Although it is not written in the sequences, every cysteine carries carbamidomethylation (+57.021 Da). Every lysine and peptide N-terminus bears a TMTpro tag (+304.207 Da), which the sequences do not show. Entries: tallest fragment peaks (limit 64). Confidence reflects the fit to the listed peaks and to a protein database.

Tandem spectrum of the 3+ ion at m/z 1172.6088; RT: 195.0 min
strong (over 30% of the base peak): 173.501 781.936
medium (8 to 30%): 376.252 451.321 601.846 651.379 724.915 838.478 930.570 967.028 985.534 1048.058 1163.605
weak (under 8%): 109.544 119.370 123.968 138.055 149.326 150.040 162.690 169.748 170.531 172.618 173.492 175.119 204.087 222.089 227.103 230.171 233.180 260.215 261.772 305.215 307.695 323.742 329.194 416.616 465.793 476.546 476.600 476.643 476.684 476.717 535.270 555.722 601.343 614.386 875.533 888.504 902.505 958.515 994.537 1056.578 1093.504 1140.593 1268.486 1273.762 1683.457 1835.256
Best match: RLLGADSANVFNIQEPEETAANQEYK
Match confidence: 0.90
Other candidates: none close
Precursor mass error: -4.1 ppm; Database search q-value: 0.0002; Precursor neutral mass: 3514.805 Da
Identified fragments: {"781.936": "b12^2", "451.321": "y1", "651.379": "b10^2", "601.846": "b9^2", "967.028": "b15^2", "838.478": "b13^2", "724.915": "b11^2", "930.570": "b6", "985.534": "y5", "614.386": "y2", "902.505": "b14^2", "465.793": "b6^2", "958.515": "b15-NH3^2", "305.215": "whole tag", "307.695": "y2^2"}

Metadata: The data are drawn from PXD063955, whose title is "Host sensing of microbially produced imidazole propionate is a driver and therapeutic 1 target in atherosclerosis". Source organism: Mus musculus. Digestion protease: trypsin. Mass spectrometer: Orbitrap Fusion. Fragmentation method: HCD.